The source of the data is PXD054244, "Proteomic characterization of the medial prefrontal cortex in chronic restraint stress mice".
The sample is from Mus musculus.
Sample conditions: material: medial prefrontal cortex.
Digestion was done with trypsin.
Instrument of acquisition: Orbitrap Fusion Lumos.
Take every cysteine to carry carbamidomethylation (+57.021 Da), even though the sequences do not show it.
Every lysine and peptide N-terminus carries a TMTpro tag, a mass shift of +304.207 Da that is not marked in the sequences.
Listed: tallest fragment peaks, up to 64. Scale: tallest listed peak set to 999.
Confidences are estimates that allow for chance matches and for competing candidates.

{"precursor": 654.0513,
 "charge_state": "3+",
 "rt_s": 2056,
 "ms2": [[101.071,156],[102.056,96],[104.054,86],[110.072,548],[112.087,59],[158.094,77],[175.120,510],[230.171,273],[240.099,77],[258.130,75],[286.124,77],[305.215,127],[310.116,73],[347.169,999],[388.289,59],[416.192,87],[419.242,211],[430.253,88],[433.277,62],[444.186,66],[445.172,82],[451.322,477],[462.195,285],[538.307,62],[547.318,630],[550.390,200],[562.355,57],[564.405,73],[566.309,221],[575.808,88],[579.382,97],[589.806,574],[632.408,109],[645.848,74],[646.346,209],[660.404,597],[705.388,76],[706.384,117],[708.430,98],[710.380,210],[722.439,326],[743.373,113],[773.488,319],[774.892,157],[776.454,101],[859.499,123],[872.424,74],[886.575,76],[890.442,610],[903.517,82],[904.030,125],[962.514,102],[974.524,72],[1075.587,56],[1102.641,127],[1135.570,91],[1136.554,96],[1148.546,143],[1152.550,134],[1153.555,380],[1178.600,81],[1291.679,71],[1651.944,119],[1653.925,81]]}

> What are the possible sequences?
#1 GANILLTDNGHVK (very likely, 90%)

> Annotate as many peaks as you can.
110.072,imm H
305.215,cleaved tag
433.277,b2
451.322,y1
547.318,b3
550.390,y2
632.408,a4
660.404,b4
773.488,b5
886.575,b6
1102.641,b8